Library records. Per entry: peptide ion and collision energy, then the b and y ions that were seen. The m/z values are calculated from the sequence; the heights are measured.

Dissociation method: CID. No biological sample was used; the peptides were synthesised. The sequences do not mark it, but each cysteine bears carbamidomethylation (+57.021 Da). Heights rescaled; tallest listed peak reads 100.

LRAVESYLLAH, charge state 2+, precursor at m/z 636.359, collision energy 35
- 227.11 14 y_2
- 270.19 3 b_2
- 340.20 7 y_3
- 341.23 3 b_3
- 352.19 2 y_6^2
- 410.22 4 b_7^2
- 416.71 2 y_7^2
- 440.30 4 b_4
- 453.28 8 y_4
- 466.76 7 b_8^2
- 501.77 2 y_9^2
- 523.31 13 b_9^2
- 558.82 7 b_10^2
- 569.34 8 b_5
- 579.82 11 y_10^2
- 616.35 9 y_5
- 656.37 3 b_6
- 703.38 7 y_6
- 819.44 9 b_7
- 832.42 6 y_7
- 931.49 2 y_8
- 932.52 28 b_8
- 1002.53 4 y_9
- 1045.60 37 b_9
- 1116.64 100 b_10

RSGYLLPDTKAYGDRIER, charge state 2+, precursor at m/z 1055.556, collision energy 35
- 417.25 2 y_3
- 573.35 9 y_4
- 690.39 3 b_6
- 847.44 1 b_15^2
- 902.47 48 b_8
- 903.98 28 b_16^2
- 905.48 1 y_15^2
- 933.99 1 y_16^2
- 968.50 100 b_17^2
- 977.51 64 y_17^2
- 979.50 2 y_8
- 1003.52 2 b_9
- 1131.62 2 b_10
- 1208.64 15 y_10
- 1422.74 1 b_13
- 1537.76 15 b_14
- 1935.99 4 b_17

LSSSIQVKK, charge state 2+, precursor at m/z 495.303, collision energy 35
- 147.11 6 y_1
- 201.12 20 b_2
- 275.21 11 y_2
- 288.16 1 b_3
- 351.73 2 y_6^2
- 374.28 10 y_3
- 375.19 4 b_4
- 395.25 95 y_7^2
- 438.76 74 y_8^2
- 488.27 4 b_5
- 502.33 9 y_4
- 615.42 18 y_5
- 616.33 9 b_6
- 702.45 33 y_6
- 715.40 13 b_7
- 789.48 100 y_7
- 843.49 10 b_8
- 876.51 28 y_8

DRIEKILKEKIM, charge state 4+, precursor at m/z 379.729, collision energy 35
- 150.06 13 y_1
- 214.79 2 b_5^3
- 252.49 4 b_6^3
- 260.64 4 y_4^2
- 263.14 4 y_2
- 272.14 15 b_2
- 292.19 4 y_7^3
- 321.68 4 b_5^2
- 324.69 4 y_5^2
- 332.88 5 b_8^3
- 334.88 13 y_8^3
- 385.22 9 b_3
- 391.24 7 y_3
- 418.59 13 b_10^3
- 434.77 20 b_7^2
- 437.78 24 y_7^2
- 456.29 100 b_11^3
- 467.63 5 y_11^3
- 498.81 27 b_8^2
- 501.82 13 y_8^2
- 514.26 18 b_4
- 520.28 24 y_4
- 563.33 2 b_9^2
- 566.34 5 y_9^2
- 627.38 13 b_10^2
- 642.36 13 b_5
- 648.37 5 y_5
- 755.44 4 b_6
- 868.53 2 b_7

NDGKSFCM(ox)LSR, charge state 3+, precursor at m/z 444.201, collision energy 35
- 175.12 2 y_1
- 230.08 11 b_2
- 262.15 10 y_2
- 287.10 1 b_3
- 325.15 1 b_6^2
- 341.65 8 y_5^2
- 375.24 11 y_3
- 405.17 2 b_7^2
- 415.19 4 b_4
- 458.70 4 y_7^2
- 478.68 1 b_8^2
- 522.27 13 y_4
- 535.23 2 b_9^2
- 551.26 100 y_9^2
- 608.78 28 y_10^2
- 649.29 2 b_6
- 682.30 2 y_5